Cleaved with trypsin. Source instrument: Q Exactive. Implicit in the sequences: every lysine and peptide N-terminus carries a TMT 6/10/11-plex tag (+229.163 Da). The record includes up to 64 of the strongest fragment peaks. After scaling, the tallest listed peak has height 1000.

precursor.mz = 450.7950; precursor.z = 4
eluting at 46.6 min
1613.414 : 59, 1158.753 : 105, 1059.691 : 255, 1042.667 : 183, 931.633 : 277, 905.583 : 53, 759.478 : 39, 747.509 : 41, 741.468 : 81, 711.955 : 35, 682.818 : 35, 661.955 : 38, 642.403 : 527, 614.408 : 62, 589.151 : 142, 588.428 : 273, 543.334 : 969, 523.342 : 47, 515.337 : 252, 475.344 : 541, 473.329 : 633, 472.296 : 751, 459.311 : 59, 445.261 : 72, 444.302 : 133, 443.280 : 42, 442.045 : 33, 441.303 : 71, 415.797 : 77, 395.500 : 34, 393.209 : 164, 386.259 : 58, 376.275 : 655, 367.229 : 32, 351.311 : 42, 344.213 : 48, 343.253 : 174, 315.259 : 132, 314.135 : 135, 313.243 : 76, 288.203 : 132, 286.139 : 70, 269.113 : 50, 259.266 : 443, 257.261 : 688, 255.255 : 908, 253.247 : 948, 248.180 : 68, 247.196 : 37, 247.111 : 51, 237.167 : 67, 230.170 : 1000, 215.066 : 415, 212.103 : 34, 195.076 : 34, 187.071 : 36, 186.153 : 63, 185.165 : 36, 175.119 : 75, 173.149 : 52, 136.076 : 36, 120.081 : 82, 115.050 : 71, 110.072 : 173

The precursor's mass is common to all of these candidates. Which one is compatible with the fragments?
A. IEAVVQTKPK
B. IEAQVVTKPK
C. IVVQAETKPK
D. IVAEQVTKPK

IEAVVQTKPK (A). Matches among the b and y ions: 12 for A, 8 for B, 6 for C and 8 for D.

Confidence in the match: 0.99
Fragment assignments:
ion	m/z
intact tag	230.170
y2++	237.167
a1	315.259
b1	343.253
y1	376.275
y3++	415.797
internal TK-H2O	441.303
a2	444.302
internal TK	459.311
b2	472.296
y2	473.329
a3	515.337
b3	543.334
a4	614.408
b4	642.403
b5	741.468
y4	931.633
y5-NH3	1042.667
y5	1059.691
y6	1158.753